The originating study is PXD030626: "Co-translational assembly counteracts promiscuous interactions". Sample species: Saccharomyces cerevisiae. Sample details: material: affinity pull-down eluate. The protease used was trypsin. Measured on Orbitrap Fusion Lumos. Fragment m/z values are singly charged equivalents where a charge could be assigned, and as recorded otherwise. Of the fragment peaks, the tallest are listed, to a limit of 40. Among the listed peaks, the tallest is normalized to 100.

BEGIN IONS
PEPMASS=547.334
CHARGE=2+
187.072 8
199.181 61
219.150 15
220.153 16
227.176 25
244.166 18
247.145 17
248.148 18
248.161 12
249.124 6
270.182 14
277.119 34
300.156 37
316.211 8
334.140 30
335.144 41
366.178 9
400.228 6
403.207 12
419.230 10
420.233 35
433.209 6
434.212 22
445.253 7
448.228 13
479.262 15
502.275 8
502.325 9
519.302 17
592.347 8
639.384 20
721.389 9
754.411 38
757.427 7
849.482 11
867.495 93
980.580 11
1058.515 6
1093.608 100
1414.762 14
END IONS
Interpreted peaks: {"199.181": "a2+", "227.176": "b2+", "366.178": "int(IDH)", "479.262": "int(LIDH)", "502.325": "y4+", "592.347": "b5+", "639.384": "y5+", "754.411": "y6+", "849.482": "y7-H2O+", "867.495": "y7+", "980.580": "y8+"}
First choice: LLIDHLEKL
Probability: 0.95
Chemical formula: C51H88N12O14
Intensity explained: 35%
Source protein: Phosphatidylinositol-3-phosphatase SAC1 (SAC1, P32368)
Observed mass: 1092.653 Da
Residues whose order the peaks leave open: L6-L9